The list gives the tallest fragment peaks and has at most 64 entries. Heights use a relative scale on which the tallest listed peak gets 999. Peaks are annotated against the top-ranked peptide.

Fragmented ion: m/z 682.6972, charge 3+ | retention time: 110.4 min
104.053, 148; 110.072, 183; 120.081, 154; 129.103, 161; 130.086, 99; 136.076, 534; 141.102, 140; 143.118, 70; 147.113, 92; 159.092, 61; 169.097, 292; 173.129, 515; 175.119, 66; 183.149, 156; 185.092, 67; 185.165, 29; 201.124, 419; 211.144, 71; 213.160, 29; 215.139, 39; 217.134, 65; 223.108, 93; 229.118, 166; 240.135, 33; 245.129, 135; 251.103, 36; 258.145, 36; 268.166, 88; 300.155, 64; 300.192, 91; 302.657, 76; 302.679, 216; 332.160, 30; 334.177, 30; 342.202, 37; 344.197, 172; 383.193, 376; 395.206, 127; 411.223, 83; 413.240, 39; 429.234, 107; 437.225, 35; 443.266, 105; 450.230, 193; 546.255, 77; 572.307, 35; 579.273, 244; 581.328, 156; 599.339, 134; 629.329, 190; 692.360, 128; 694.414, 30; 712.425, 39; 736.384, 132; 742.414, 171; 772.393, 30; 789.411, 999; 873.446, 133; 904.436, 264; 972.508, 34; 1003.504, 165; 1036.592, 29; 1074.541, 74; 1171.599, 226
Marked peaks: 175.119 y1, 450.230 y4, 579.273 y5, 692.360 y6, 789.411 y7, 395.206 y7²⁺, 904.436 y8, 1003.504 y9, 1074.541 y10, 1171.599 y11, 201.124 b2, 300.192 b3, 429.234 b4, 599.339 b6, 712.425 b7, 411.223 b4-H2O, 581.328 b6-H2O, 694.414 b7-H2O, 173.129 a2, 141.102 internal-PA-CO, 169.097 internal-PA, 183.149 internal-PL-CO, 185.165 internal-IV-CO, 211.144 internal-PL, 213.160 internal-IV, 229.118 internal-VE, 268.166 internal-PAV, 300.155 internal-ELG, 332.160 internal-YPA, 334.177 internal-GIY, 342.202 internal-IVE, 383.193 internal-PAVD, 413.240 internal-ELGI, 136.076 imm. Y
Best match: SIVELGIYPAVDPLESTSR
How sure: 0.99
Close rivals: nothing close
Modified residues: none | Molecular formula: C91H148N22O31 | Calculated mass: 2045.0681 Da | Error: +0.8 ppm | Bonds covered: 14 of 18 | Observed mass: 2045.070 Da

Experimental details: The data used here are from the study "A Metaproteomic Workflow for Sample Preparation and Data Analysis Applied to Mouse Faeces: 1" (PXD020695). The sample: organism: mouse gut metagenome; material: faeces. enzyme=trypsin. Spectra were recorded on Q Exactive HF using HCD fragmentation.